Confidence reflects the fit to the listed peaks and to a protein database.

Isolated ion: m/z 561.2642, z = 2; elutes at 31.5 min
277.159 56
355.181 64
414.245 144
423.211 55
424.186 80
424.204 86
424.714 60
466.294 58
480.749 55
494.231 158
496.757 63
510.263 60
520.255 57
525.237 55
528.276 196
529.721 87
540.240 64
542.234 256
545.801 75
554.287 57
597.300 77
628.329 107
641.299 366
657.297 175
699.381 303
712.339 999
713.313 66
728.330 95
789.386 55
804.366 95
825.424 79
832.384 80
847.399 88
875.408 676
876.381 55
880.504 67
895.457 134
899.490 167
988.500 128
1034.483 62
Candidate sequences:
1. AFADHVAYLD [near certain]
Modifications: none
Elemental formula: C52H72N12O16
Share of listed intensity explained: 44%
Bond coverage: 6 of 9
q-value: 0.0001
Residues whose order the peaks leave open: A1-A3, D4-H5
Explained peaks:
y7 832.384
b5 542.234
b6 +V 641.299
b7 +A 712.339
b8 +Y 875.408
b9 +L 988.500

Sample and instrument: Sample species: Caulobacter vibrioides NA1000. Digestion was done with trypsin. Mass spectrometer used: timsTOF Pro.